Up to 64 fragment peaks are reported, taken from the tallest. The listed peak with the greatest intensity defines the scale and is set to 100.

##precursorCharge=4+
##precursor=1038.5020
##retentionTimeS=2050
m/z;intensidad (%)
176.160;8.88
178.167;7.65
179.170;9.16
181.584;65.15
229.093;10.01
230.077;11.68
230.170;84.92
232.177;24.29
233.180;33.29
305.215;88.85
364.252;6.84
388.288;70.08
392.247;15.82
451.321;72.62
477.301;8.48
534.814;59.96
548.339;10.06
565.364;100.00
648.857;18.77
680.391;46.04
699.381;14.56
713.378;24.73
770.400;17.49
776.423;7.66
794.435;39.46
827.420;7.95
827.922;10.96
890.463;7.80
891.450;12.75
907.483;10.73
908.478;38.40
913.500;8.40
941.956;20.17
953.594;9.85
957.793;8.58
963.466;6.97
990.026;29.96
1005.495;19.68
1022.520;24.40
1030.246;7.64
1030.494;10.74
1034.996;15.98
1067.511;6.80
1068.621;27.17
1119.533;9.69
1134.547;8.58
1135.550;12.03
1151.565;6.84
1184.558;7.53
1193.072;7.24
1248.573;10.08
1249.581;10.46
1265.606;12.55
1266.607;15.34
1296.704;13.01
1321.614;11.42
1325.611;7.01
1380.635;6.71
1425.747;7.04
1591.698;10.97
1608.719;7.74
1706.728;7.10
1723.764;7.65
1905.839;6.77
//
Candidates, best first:
1. [+304.2071]-SK[+304.2071]EDNNENNNDNK[+304.2071]NNNDNENNNDNK[+304.2071] 99%
Formula: C140[13C]28H268N46[15N]8O67
Error: -3.3 ppm
Share of listed intensity explained: 62%
Backbone bonds with an ion: 18 of 24
Species: Plasmodium falciparum
Neutral mass: 4149.979 Da
Fragment assignments:
y2: 565.364
intact tag: 305.215
y1: 451.321
b4(2+): 534.814
y3: 680.391
y4: 794.435
y5: 908.478
b4: 1068.621
b7(2+): 713.378
y6: 1022.520
b11(2+): 941.956
y6-NH3: 1005.495
b6(2+): 648.857
b8(2+): 770.400
b1: 392.247
y8 M+1: 1266.607
b6: 1296.704
y5-NH3: 891.450
y8: 1265.606
internal DN: 230.077
y11-NH3: 1591.698
b9(2+) M+1: 827.922
y8-NH3 M+1: 1249.581
y8-NH3: 1248.573
y2-NH3: 548.339
internal NN: 229.093
b3: 953.594
b3(2+): 477.301
b9(2+): 827.420
y5-H2O: 890.463
y11: 1608.719
y4-H2O: 776.423
b7: 1425.747
a1: 364.252
y7: 1151.565
y9: 1380.635

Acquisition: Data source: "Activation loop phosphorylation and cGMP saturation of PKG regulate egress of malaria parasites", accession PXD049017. Source species: Plasmodium falciparum 3D7. Conditions of this sample: strain: 3D7; material: schizonts; treatment: compound 2 for 2 h then washout for 15 min; extract: phosphopeptides (SMOAC TiO2 and Fe-NTA), high pH reversed-phase fraction; tmt mix: PKG-GFP control, pkg T695A and pkg T695E lines (rapamycin treated), 3 biological x 2 technical replicates; fraction: 4. Proteins were proteolysed with trypsin. Instrument: Orbitrap Eclipse; fragmentation: HCD.